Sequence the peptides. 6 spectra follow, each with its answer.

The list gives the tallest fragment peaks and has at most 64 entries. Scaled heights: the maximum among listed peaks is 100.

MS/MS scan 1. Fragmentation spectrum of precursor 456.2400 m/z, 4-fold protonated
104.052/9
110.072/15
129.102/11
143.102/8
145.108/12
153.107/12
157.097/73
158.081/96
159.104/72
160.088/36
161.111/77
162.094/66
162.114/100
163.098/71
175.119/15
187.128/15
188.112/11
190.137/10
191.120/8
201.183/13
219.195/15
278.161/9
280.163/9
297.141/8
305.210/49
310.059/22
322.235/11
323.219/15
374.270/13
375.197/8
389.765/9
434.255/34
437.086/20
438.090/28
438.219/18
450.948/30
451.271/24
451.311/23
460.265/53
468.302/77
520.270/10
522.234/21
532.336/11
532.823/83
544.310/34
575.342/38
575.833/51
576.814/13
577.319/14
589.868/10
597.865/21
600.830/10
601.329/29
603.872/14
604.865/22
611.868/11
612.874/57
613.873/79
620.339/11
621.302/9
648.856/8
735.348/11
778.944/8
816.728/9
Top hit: [iTRAQ8plex]-RGVASGSPANVM[Oxidation]EAR
Confidence: 0.90
Close rivals: none found
Calculated monoisotopic mass: 1820.9470 Da | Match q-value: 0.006
Identified fragments:
| m/z | ion |
|---|---|
| 104.052 | imm(M) |
| 175.119 | y1 |
| 305.210 | intact tag |
| 375.197 | y3 |
| 460.265 | b7 2+ |
| 522.234 | y4 |
| 544.310 | b9 2+ |
| 601.329 | b10 2+ |
| 621.302 | y5 |
| 735.348 | y6 |

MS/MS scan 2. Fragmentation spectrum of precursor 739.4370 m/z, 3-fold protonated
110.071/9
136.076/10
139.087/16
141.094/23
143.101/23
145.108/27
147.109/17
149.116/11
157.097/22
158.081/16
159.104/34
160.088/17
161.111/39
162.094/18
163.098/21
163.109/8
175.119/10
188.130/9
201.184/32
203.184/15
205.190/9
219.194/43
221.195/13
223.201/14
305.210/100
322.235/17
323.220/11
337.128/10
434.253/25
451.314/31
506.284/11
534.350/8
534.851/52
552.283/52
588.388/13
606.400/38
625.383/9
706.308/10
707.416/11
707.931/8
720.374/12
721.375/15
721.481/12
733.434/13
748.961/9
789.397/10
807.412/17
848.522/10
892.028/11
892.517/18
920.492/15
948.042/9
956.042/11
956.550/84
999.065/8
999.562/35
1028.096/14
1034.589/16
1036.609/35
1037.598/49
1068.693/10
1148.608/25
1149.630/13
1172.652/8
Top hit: [iTRAQ8plex]-ESAQSIIDGGAK[iTRAQ8plex]K[iTRAQ8plex]
Confidence: 0.99
Close rivals: none found
Calculated monoisotopic mass: 2215.2940 Da | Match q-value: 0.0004
Identified fragments:
| m/z | ion |
|---|---|
| 305.210 | intact tag |
| 434.253 | b1 |
| 451.314 | y1 |
| 534.851 | y5 2+ |
| 720.374 | b4 |
| 733.434 | parent-H2O 3+ |
| 748.961 | y9 2+ |
| 789.397 | b5-H2O |
| 807.412 | b5 |
| 848.522 | y11 2+ |
| 892.028 | y12 2+ |
| 920.492 | b6 |
| 1068.693 | y5 |
| 1148.608 | b8 |

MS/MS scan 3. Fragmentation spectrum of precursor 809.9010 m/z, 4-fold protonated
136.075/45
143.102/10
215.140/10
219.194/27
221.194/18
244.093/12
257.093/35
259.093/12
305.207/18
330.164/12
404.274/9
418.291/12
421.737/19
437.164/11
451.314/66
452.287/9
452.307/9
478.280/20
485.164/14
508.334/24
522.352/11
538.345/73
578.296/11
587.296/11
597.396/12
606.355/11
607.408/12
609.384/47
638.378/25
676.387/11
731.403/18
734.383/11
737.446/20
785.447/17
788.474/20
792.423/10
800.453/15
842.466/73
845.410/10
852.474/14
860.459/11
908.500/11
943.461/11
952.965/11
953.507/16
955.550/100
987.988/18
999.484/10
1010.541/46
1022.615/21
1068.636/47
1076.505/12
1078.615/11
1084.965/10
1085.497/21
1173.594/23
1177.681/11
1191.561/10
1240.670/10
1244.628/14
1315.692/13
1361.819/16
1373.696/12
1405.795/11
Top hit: [iTRAQ8plex]-FSVFGLIGDGTSYSEGAAYGTDQASK[iTRAQ8plex]
Confidence: 0.90
Close rivals: none found
Calculated monoisotopic mass: 3235.6135 Da | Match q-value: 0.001
Identified fragments:
| m/z | ion |
|---|---|
| 136.075 | imm(Y) |
| 244.093 | internal-DQ |
| 437.164 | internal-YSEG |
| 451.314 | y1 |
| 452.287 | b1 |
| 538.345 | y2 |
| 578.296 | y8-H2O 2+ |
| 587.296 | y8 2+ |
| 609.384 | y3 |
| 638.378 | b3 |
| 737.446 | y4 |
| 785.447 | b4 |
| 842.466 | b5 |
| 852.474 | y5 |
| 953.507 | y6 |
| 955.550 | b6 |
| 1010.541 | y7 |
| 1068.636 | b7 |
| 1076.505 | y19-NH3 2+ |
| 1173.594 | y8 |
| 1240.670 | b9 |
| 1244.628 | y9 |
| 1315.692 | y10 |

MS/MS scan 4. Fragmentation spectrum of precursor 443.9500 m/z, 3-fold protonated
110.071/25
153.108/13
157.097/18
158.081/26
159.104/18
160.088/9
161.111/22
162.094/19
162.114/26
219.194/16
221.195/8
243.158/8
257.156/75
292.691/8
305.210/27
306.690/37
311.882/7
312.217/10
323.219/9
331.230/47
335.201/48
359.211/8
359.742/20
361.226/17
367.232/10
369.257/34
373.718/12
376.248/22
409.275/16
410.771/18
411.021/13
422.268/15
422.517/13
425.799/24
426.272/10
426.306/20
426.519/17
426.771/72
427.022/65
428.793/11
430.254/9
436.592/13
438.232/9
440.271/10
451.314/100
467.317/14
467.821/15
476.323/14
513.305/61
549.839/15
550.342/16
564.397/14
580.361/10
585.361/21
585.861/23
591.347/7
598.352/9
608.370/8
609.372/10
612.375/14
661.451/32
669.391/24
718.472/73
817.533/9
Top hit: [iTRAQ8plex]-AHVGPIK[iTRAQ8plex]
Confidence: 0.99
Close rivals: none found
Calculated monoisotopic mass: 1328.8390 Da | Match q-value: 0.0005
Identified fragments:
| m/z | ion |
|---|---|
| 110.071 | imm(H) |
| 157.097 | internal-VG |
| 257.156 | b2 2+ |
| 305.210 | intact tag |
| 306.690 | b3 2+ |
| 331.230 | y3 2+ |
| 335.201 | b4 2+ |
| 359.742 | y4 2+ |
| 367.232 | internal-VGPI |
| 376.248 | b1 |
| 409.275 | y5 2+ |
| 440.271 | b6 2+ |
| 451.314 | y1 |
| 513.305 | b2 |
| 564.397 | y2 |
| 612.375 | b3 |
| 661.451 | y3 |
| 669.391 | b4 |
| 718.472 | y4 |
| 817.533 | y5 |

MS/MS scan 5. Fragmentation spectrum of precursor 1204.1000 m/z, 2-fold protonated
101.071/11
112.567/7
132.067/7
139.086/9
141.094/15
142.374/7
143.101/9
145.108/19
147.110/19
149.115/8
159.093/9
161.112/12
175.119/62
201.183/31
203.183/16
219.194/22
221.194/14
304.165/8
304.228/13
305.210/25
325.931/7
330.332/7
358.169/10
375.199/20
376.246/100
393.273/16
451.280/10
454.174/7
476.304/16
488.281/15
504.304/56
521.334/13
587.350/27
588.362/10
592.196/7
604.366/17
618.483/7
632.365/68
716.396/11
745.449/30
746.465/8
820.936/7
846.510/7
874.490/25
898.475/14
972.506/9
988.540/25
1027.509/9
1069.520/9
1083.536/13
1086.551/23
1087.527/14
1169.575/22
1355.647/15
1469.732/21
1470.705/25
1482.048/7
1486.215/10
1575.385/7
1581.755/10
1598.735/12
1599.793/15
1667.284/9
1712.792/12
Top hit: [iTRAQ8plex]-AQQLENWM[Oxidation]NQQEVLAER
Confidence: 0.99
Close rivals: none found
Calculated monoisotopic mass: 2406.1905 Da | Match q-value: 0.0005
Identified fragments:
| m/z | ion |
|---|---|
| 101.071 | imm(Q) |
| 159.093 | imm(W) |
| 175.119 | y1 |
| 304.165 | y2 |
| 305.210 | intact tag |
| 358.169 | y3-NH3 |
| 375.199 | y3 |
| 376.246 | b1 |
| 476.304 | a2 |
| 488.281 | y4 |
| 504.304 | b2 |
| 587.350 | y5 |
| 604.366 | a3 |
| 632.365 | b3 |
| 716.396 | y6 |
| 745.449 | b4 |
| 874.490 | b5 |
| 972.506 | y8 |
| 988.540 | b6 |
| 1069.520 | y9-NH3 |
| 1086.551 | y9 |

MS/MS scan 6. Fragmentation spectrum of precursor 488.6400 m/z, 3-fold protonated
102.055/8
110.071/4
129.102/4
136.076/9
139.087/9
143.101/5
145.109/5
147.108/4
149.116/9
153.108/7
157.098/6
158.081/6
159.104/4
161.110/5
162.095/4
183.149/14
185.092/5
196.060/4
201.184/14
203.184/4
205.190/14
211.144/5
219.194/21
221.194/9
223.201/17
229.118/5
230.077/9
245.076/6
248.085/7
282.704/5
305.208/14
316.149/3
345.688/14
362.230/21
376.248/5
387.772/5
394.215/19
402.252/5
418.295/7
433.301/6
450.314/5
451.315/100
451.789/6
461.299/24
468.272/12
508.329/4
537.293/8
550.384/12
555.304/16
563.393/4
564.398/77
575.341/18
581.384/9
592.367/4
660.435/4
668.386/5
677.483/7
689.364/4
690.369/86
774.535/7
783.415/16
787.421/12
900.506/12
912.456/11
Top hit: [iTRAQ8plex]-GVNDPILK[iTRAQ8plex]
Confidence: 0.99
Close rivals: none found
Calculated monoisotopic mass: 1462.8969 Da | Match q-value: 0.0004
Identified fragments:
| m/z | ion |
|---|---|
| 183.149 | internal-PI-CO |
| 211.144 | internal-PI |
| 230.077 | internal-ND |
| 282.704 | y2 2+ |
| 362.230 | b1 |
| 387.772 | y4 2+ |
| 433.301 | a2 |
| 451.315 | y1 |
| 461.299 | b2 |
| 564.398 | y2 |
| 575.341 | b3 |
| 677.483 | y3 |
| 690.369 | b4 |
| 774.535 | y4 |
| 787.421 | b5 |
| 900.506 | b6 |

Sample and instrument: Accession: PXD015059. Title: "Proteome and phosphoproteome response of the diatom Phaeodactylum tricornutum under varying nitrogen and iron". Sample organism: Phaeodactylum tricornutum. Protein digestion was performed with trypsin. Data were collected on LTQ Orbitrap Velos.